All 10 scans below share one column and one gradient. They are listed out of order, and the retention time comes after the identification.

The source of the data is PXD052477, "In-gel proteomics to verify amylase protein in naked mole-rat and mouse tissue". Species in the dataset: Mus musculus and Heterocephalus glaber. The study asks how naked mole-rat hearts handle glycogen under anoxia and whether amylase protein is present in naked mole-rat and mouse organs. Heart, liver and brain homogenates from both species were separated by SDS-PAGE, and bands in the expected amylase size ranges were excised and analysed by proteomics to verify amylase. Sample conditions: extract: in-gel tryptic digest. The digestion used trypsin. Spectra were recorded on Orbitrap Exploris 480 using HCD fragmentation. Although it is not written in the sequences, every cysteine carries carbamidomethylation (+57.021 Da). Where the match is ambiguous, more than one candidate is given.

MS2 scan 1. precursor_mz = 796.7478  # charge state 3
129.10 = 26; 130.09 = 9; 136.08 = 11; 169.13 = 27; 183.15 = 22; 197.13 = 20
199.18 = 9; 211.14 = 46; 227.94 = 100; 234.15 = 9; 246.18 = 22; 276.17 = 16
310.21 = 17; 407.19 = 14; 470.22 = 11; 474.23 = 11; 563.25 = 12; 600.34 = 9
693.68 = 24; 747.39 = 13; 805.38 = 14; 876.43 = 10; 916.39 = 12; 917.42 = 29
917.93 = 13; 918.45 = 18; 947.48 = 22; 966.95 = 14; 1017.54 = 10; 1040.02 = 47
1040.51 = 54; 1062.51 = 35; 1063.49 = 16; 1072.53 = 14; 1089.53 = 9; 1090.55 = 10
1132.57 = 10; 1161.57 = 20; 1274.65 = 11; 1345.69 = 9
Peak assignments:
246.18 → y2 +VK
747.39 → y6
876.43 → y7 +E
474.23 → y8²⁺ +A
1062.51 → y9 +D
1161.57 → y10 +V
1274.65 → y11 +L
1345.69 → y12 +A
1040.02 → y18²⁺
693.68 → y18³⁺
1089.53 → y19²⁺ +V
211.14 → b2 +IP
310.21 → b3 +V
129.10 → y1-H2O
130.09 → y1-NH3
600.34 → y5-H2O
918.45 → y16-NH3²⁺
183.15 → a2
169.13 → PV-CO internal
197.13 → PV internal
407.19 → DKY internal
470.22 → PEDK internal
136.08 → imm. Y
Ranked matches:
1) IPVPEDKYTALVDAEEKEDVK (confidence 99%)
Elution time: 39.6 minutes

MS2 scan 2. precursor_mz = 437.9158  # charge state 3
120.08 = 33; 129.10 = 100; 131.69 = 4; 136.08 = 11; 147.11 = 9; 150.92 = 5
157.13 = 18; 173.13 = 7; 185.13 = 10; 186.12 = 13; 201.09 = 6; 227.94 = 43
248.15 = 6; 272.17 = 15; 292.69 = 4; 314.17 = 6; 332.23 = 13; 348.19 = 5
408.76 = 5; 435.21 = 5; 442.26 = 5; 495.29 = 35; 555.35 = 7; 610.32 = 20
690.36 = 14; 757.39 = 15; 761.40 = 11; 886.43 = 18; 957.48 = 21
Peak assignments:
147.11 → y1 +K
332.23 → y3 +GK
495.29 → y4 +Y
248.15 → y4²⁺
610.32 → y5 +D
757.39 → y6 +F
886.43 → y7 +E
957.48 → y8 +A
555.35 → b5
129.10 → y1-H2O
435.21 → y7-NH3²⁺
157.13 → LA-CO internal
185.13 → LA internal
186.12 → GK internal
201.09 → AE internal
120.08 → imm. F
136.08 → imm. Y
Ranked matches:
1) LKLAEFDYGKK (confidence 99%)
Elution time: 33.2 minutes

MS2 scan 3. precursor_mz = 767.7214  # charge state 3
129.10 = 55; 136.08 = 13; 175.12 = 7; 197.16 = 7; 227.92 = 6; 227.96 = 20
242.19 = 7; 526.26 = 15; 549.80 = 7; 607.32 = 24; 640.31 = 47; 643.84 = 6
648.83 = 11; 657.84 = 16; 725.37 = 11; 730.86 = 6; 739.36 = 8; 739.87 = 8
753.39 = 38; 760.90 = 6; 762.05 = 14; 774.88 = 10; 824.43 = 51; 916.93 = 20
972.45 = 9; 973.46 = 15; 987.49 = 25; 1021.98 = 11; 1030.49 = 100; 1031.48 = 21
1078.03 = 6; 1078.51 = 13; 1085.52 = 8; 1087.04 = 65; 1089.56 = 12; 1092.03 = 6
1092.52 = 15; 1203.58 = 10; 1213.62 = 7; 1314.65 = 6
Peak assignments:
175.12 → y1 +R
526.26 → y4 +SYT
640.31 → y5 +N
753.39 → y6 +I
824.43 → y7 +A
987.49 → y8 +Y
1203.58 → y10 +DT
916.93 → y15²⁺
973.46 → y16²⁺ +I
1030.49 → y17²⁺ +N
1087.04 → y18²⁺ +L
242.19 → b2 +KL
549.80 → b9²⁺
1213.62 → b10 +D
607.32 → b10²⁺
1314.65 → b11 +T
657.84 → b11²⁺
739.36 → b12²⁺ +Y
774.88 → b13²⁺ +A
1021.98 → y17-NH3²⁺
1078.03 → y18-H2O²⁺
1078.51 → y18-NH3²⁺
648.83 → b11-H2O²⁺
730.86 → b12-NH3²⁺
762.05 → prec-NH3³⁺
136.08 → imm. Y
739.87 → b12²⁺ isotope
Ranked matches:
1) KLNITRDEQDTYAINSYTR (confidence 99%)
Elution time: 32.8 minutes

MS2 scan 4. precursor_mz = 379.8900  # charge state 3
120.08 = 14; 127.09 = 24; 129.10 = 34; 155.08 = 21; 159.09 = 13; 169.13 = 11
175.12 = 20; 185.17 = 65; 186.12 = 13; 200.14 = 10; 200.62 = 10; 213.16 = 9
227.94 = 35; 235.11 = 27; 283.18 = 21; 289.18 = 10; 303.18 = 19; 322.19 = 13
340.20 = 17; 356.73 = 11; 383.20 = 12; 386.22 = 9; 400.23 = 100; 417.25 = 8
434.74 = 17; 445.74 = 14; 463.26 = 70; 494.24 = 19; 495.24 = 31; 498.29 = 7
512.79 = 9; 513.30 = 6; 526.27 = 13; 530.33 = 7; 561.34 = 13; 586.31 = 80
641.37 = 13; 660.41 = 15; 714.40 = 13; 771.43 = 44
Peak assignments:
175.12 → y1 +R
303.18 → y3 +GA
400.23 → y4 +P
200.62 → y4²⁺
586.31 → y5 +W
714.40 → y6 +K
771.43 → y7 +G
386.22 → y7²⁺
434.74 → y8²⁺ +P
463.26 → y9²⁺ +G
512.79 → y10²⁺ +V
213.16 → b2 +LV
383.20 → y4-NH3
185.17 → a2
127.09 → GP-CO internal
155.08 → GP internal
186.12 → GK internal
283.18 → PGK internal
340.20 → GPGK internal
159.09 → imm. W
Ranked matches:
1) LVGPGKWPGAR (confidence 99%)
Elution time: 30.9 minutes

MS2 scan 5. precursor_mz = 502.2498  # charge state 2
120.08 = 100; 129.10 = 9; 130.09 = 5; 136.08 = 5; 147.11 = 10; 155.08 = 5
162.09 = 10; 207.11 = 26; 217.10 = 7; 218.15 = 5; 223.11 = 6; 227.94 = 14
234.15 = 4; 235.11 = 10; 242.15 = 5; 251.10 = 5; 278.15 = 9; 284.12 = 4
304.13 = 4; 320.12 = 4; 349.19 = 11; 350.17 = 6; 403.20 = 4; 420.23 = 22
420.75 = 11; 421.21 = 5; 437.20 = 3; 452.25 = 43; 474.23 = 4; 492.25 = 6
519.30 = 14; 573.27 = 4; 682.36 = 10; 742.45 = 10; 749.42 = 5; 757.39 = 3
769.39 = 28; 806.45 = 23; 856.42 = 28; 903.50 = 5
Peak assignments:
147.11 → y1 +K
278.15 → y2 +M
349.19 → y3 +A
420.23 → y4 +A
519.30 → y5 +V
682.36 → y6 +Y
769.39 → y7 +S
856.42 → y8 +S
235.11 → b2 +FS
129.10 → y1-H2O
130.09 → y1-NH3
403.20 → y4-NH3
217.10 → b2-H2O
304.13 → b3-H2O
207.11 → a2
223.11 → SY-CO internal
242.15 → VAA internal
251.10 → SY internal
350.17 → SYV internal
437.20 → SSYV internal
120.08 → imm. F
136.08 → imm. Y
Ranked matches:
1) FSSYVAAMK (confidence 99%)
Elution time: 32.0 minutes

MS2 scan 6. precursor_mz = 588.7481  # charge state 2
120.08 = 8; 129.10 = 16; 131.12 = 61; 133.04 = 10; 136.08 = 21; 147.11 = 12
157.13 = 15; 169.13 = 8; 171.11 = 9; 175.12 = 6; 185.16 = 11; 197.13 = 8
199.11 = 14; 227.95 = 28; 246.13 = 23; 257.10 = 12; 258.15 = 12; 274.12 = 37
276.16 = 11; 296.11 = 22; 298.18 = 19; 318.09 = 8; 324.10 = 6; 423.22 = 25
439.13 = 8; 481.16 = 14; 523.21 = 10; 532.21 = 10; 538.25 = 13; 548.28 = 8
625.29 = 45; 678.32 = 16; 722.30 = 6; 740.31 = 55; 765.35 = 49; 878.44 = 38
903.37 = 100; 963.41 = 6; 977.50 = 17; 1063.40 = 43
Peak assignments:
147.11 → y1 +K
276.16 → y2 +E
423.22 → y3 +F
538.25 → y4 +D
625.29 → y5 +S
740.31 → y6 +D
903.37 → y7 +Y
1063.40 → y8 +C
532.21 → y8²⁺
274.12 → b2 +LC
129.10 → y1-H2O
258.15 → y2-H2O
722.30 → y6-H2O
523.21 → y8-H2O²⁺
246.13 → a2
296.11 → CY-CO internal
318.09 → DSD internal
324.10 → CY internal
439.13 → CYD internal
481.16 → YDSD internal
120.08 → imm. F
133.04 → imm. C(cam)
136.08 → imm. Y
Ranked matches:
1) LCYDSDFEK (confidence 99%)
Elution time: 29.6 minutes

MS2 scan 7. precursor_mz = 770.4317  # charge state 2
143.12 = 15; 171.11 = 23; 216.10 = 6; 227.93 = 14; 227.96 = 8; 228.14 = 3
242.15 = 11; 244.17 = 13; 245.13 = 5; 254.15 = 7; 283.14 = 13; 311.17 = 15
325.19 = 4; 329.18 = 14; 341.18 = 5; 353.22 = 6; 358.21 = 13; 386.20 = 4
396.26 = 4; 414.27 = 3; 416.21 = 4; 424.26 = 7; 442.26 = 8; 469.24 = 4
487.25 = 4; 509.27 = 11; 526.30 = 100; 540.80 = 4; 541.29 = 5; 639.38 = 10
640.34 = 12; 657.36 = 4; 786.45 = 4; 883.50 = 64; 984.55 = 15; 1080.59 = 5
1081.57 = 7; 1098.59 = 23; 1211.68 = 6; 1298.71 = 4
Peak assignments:
244.17 → y2 +PK
358.21 → y3 +N
526.30 → y5 +PA
639.38 → y6 +I
786.45 → y7 +F
883.50 → y8 +P
984.55 → y9 +T
1098.59 → y10 +N
1211.68 → y11 +L
1298.71 → y12 +S
171.11 → b2 +AV
242.15 → b3 +A
329.18 → b4 +S
657.36 → b7 +LNT
341.18 → y3-NH3
509.27 → y5-NH3
1080.59 → y10-H2O
1081.57 → y10-NH3
540.80 → y10-H2O²⁺
541.29 → y10-NH3²⁺
311.17 → b4-H2O
424.26 → b5-H2O
143.12 → a2
216.10 → NT internal
228.14 → LN internal
245.13 → PF internal
283.14 → PAN internal
386.20 → ASLN internal
416.21 → SLNT internal
640.34 → PFIPAN internal
Ranked matches:
1) AVASLNTPFIPANPK (confidence 99%)
Elution time: 42.9 minutes

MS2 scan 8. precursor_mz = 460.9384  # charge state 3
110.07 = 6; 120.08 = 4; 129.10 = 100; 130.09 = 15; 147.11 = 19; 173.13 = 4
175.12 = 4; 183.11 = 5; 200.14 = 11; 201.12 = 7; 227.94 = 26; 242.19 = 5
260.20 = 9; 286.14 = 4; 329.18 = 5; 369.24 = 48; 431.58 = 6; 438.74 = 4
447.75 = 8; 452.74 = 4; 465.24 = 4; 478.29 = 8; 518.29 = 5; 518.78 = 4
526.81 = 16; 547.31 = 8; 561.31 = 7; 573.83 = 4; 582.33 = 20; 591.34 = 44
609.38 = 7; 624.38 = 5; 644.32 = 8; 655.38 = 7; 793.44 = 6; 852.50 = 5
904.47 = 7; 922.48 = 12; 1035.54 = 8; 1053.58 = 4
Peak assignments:
147.11 → y1 +K
260.20 → y2 +L
369.24 → y6²⁺
852.50 → y7 +D
526.81 → y9²⁺ +SL
591.34 → y10²⁺ +E
655.38 → y11²⁺ +K
200.14 → b2 +AK
329.18 → b3 +E
644.32 → b6 +SLD
561.31 → b10²⁺
129.10 → y1-H2O
130.09 → y1-NH3
242.19 → y2-H2O
582.33 → y10-H2O²⁺
183.11 → b2-NH3
173.13 → SL-CO internal
201.12 → SL internal
478.29 → LRAH internal
110.07 → imm. H
Ranked matches:
1) AKESLDLRAHLK (confidence 99%)
Elution time: 25.1 minutes

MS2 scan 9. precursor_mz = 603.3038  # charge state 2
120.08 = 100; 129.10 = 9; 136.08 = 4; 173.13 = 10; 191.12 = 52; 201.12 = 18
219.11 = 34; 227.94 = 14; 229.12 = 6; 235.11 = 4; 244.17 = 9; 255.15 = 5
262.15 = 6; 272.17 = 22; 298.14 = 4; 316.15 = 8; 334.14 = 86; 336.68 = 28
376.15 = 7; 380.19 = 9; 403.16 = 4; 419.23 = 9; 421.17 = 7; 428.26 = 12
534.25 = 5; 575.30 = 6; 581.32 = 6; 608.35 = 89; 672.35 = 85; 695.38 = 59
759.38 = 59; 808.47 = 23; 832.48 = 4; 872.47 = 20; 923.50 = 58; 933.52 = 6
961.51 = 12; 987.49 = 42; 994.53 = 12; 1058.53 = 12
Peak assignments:
272.17 → y2 +PR
428.26 → y4 +GV
575.30 → y5 +M[+15.9949]
672.35 → y6 +P
336.68 → y6²⁺
759.38 → y7 +S
380.19 → y7²⁺
872.47 → y8 +L
987.49 → y9 +D
1058.53 → y10 +A
219.11 → b2 +FA
334.14 → b3 +D
534.25 → b5 +LS
255.15 → y2-NH3
608.35 → y6-CH4SO
695.38 → y7-CH4SO
808.47 → y8-CH4SO
923.50 → y9-CH4SO
994.53 → y10-CH4SO
191.12 → a2
173.13 → LS-CO internal
201.12 → LS internal
229.12 → DL internal
298.14 → DLS-H2O internal
316.15 → DLS internal
120.08 → imm. F
Ranked matches:
1) FADLSPM[+15.9949]GVPR (confidence 99%)
Elution time: 36.4 minutes

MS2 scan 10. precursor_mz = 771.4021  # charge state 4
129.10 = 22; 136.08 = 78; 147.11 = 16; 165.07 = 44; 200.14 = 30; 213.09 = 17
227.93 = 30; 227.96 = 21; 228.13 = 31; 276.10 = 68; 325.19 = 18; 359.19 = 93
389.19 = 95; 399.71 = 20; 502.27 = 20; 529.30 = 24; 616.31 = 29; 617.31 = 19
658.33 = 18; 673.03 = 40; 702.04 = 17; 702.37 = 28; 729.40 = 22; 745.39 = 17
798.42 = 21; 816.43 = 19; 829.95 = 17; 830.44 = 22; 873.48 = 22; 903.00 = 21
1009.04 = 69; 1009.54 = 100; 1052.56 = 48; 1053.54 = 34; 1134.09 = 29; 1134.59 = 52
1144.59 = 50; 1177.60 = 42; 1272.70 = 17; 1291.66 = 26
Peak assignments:
147.11 → y1 +K
359.19 → y3 +PD
529.30 → y5 +GL
658.33 → y6 +E
1144.59 → y10
1272.70 → y11 +K
903.00 → y15²⁺
1009.04 → y17²⁺ +PD
673.03 → y17³⁺
1052.56 → y18²⁺ +S
702.04 → y18³⁺
1134.09 → y19²⁺ +Y
1177.60 → y20²⁺ +S
276.10 → b2 +M[+15.9949]Q
389.19 → b3 +L
502.27 → b4 +I
616.31 → b5 +N
729.40 → b6 +L
816.43 → b7 +S
129.10 → y1-H2O
325.19 → b3-CH4SO
798.42 → b7-H2O
1009.54 → b17-H2O²⁺
200.14 → IN-CO internal
213.09 → PD internal
228.13 → IN internal
745.39 → PDFEKK internal
136.08 → imm. Y
702.37 → y18³⁺ isotope
1134.59 → y19²⁺ isotope
Ranked matches:
1) M[+15.9949]QLINLSYSPDFEKKKPEFLEGLPDK (confidence 99%)
Elution time: 44.8 minutes